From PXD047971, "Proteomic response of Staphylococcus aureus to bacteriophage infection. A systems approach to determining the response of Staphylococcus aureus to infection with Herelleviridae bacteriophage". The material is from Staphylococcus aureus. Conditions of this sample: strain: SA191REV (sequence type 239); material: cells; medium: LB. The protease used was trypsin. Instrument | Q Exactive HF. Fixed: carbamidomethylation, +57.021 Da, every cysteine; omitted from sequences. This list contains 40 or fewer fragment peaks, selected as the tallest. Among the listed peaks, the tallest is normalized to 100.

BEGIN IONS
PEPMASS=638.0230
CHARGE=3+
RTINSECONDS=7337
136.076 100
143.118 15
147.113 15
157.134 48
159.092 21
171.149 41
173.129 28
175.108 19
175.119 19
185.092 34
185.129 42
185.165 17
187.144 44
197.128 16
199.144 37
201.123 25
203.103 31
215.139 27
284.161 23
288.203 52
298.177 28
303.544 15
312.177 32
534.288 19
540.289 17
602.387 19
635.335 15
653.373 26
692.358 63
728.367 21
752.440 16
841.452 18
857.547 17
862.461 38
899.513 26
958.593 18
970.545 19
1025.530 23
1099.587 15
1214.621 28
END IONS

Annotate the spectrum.
175.12 y1
288.20 y2
540.29 y4
653.37 y5
752.44 y6
899.51 y7
970.55 y8
1099.59 y9
1214.62 y10
185.13 b2
157.13 a2

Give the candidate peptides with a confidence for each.
- ALVSITLDEAFVIHDLR (confidence 0.99)
Likely interfering peptide: VVISLTYIYGIGTSTAQK (3+), giving y1 147.11, b2 199.14, y5 534.29, y6 635.34, y7 692.36, y9 862.46, y10 1025.53